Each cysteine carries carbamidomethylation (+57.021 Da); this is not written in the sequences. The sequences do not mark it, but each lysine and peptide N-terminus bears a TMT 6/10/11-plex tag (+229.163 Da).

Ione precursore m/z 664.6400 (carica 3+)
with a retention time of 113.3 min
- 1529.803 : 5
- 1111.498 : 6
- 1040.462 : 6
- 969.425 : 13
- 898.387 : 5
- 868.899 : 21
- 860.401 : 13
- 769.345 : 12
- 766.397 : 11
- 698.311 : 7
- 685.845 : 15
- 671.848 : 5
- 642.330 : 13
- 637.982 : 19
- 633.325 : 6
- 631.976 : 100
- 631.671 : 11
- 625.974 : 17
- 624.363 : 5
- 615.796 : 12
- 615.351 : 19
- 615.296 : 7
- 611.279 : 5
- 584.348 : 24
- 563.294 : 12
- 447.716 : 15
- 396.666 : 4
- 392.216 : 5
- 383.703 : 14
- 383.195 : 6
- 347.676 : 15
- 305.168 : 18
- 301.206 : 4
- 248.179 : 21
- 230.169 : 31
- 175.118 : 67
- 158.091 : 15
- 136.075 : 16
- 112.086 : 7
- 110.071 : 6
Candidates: {"AQS[Phospho]REAAAEASSYADR": "very strong, 99%"}
Mods: phosphorylation on S3 | Molecular formula: C75[13C]4H128N24[15N]O33P | Monoisotopic mass: 1990.8949 Da | Precursor mass error: +1.7 ppm | Source protein: Uncharacterized protein (CHLRE_12g486208v5, A0A2K3D2E8) | Position in protein: 135-150 | Order not fixed by the main ion series: Q2-E5, S12-D15
Peaks accounted for: 631.976 is prec-H3PO4^3, 175.118 is y1, 230.169 is cleaved tag, 136.075 is Imm-Y, 158.091 is y1-NH3, 685.845 is b12-H3PO4^2, 969.425 is y9, 642.330 is b11-H3PO4^2, 860.401 is b15-H3PO4^2, 563.294 is b9-H3PO4^2, 769.345 is y7, 112.086 is Imm-R-NH3, 698.311 is y6, 1111.498 is y11, 1040.462 is y10, 898.387 is y8, 611.279 is y5, 392.216 is b5-H3PO4^2, 301.206 is b1

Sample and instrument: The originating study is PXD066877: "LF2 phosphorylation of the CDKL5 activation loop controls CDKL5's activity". In terms of species, the sample is from Chlamydomonas reinhardtii. Sample conditions: method: TMT 6-plex, Q Exactive Plus. The protease used was trypsin. How were the ions fragmented? By HCD.